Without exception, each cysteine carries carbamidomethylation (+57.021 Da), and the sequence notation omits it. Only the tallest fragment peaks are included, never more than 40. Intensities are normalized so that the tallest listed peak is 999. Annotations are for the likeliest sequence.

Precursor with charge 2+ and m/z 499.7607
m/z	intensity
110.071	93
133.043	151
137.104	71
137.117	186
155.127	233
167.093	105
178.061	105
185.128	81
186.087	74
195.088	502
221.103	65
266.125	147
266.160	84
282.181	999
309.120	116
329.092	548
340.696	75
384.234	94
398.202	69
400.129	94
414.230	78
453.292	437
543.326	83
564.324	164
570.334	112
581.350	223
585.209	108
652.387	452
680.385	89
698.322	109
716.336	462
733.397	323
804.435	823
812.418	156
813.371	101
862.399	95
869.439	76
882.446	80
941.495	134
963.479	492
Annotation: 155.127 = y1, 384.234 = y4, 570.334 = y6, 733.397 = y7, 804.435 = y8, 941.495 = y9, 195.088 = b2, 266.125 = b3, 716.336 = b7, 137.117 = y1-H2O, 266.160 = y3-NH3, 698.322 = b7-H2O, 167.093 = a2, 110.071 = imm H
Match: GHAYSVTGAK[Label:13C(6)15N(2)] - 0.99
Chemical formula: C37[13C]6H67N11[15N]2O14 | Theoretical neutral mass: 997.5072 Da | Precursor mass error: -0.4 ppm | Bond coverage: 7 of 9 | Measured neutral mass: 997.507 Da | Order not fixed by the main ion series: S5-V6, G8-A9

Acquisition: Source species: Homo sapiens. Recorded for this sample: strain: Jurkat T cells with heavy-labelled Raji B cells; material: PD-1-OST affinity-purified complexes from cell lysate; extract: Strep-Tactin affinity purification. Enzyme used for proteolysis: trypsin. Analysis was carried out on Orbitrap Fusion Lumos. Multiply charged fragments may be listed at their singly charged m/z, since the data were charge-deconvoluted.